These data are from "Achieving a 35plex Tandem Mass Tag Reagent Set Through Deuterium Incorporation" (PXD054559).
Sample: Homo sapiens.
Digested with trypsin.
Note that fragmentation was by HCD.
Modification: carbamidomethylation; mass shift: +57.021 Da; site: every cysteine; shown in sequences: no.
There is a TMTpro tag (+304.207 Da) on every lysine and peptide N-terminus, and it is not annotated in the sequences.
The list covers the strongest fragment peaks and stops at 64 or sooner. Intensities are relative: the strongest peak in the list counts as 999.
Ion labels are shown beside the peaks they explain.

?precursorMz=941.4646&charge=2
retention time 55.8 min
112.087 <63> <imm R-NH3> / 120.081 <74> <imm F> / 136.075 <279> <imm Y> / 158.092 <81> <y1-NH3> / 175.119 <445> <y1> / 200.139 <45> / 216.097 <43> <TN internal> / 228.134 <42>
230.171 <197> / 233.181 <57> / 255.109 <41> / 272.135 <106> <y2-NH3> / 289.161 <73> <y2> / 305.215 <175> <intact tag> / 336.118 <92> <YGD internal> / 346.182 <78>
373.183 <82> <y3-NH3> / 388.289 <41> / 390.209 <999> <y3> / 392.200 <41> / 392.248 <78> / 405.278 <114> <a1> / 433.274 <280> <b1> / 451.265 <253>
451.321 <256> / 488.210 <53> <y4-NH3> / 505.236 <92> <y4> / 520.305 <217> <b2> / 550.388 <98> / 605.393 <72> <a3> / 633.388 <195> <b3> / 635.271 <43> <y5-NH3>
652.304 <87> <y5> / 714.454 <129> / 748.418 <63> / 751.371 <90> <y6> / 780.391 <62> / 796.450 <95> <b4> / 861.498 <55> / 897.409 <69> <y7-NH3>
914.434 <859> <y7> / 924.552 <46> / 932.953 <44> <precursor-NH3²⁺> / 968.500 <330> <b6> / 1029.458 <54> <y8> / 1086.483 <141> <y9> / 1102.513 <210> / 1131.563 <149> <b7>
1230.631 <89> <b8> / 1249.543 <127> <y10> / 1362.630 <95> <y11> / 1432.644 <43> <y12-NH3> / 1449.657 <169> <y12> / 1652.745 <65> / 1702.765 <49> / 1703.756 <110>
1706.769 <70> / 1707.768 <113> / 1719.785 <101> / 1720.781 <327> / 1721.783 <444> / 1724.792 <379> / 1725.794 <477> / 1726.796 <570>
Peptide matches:
1) QSLYGDYVFDTNR - 99%
Molecular formula: C78[13C]7H125N19[15N]2O27
Theoretical neutral mass: 1880.9229 Da
Precursor mass error: -4.4 ppm
Intensity explained: 57%
Bond coverage: 12 of 12
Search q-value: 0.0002
From protein: Adenomatous polyposis coli protein (APC, P25054)
Protein's organism: Homo sapiens
Neutral mass: 1880.915 Da